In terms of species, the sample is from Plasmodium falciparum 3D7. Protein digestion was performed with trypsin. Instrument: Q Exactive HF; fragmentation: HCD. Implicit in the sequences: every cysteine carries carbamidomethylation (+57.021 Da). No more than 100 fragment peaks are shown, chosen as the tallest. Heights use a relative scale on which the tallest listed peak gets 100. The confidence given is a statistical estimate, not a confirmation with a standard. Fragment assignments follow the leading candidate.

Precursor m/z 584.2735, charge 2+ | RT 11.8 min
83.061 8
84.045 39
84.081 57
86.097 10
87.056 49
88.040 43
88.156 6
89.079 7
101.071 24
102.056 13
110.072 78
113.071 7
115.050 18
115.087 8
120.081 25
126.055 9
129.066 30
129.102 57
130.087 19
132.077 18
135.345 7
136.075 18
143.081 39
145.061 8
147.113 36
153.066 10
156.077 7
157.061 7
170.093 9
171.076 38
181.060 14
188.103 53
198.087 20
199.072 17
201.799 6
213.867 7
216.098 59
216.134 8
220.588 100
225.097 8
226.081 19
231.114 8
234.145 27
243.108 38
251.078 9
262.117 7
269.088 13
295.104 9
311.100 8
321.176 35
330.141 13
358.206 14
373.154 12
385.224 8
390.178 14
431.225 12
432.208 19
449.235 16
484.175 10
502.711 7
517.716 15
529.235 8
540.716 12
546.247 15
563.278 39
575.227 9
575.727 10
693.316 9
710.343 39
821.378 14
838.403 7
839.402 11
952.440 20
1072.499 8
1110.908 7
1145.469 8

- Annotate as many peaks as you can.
  * 84.045 = imm(Q-NH3)
* 84.081 = imm(K-NH3)
* 87.056 = a1
* 101.071 = imm(Q)
* 120.081 = imm(F)
* 129.102 = y1-H2O
* 130.087 = y1-NH3
* 147.113 = y1
* 188.103 = a2
* 198.087 = b2-H2O
* 199.072 = b2-NH3
* 216.098 = b2
* 216.134 = y2-H2O
* 234.145 = y2
* 321.176 = y3
* 330.141 = b3
* 390.178 = int(NQF)
* 431.225 = y4-H2O
* 432.208 = y4-NH3
* 449.235 = y4
* 546.247 = y5-NH3
* 563.278 = y5
* 693.316 = y6-NH3
* 710.343 = y6
* 821.378 = y7-NH3
* 838.403 = y7
* 952.440 = y8

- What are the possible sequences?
  NTNQFNQSSK 99%

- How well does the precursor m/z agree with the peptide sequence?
  The calculated m/z equals 584.2731; accordingly, the error equals +0.7 ppm.

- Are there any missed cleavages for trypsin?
  No.

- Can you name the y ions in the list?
  y1, y2, y3, y4, y5, y6, y7 and y8.

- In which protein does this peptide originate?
  Dynamin-like protein (PF3D7_1145400, Q8IHR4), residues 734 to 743.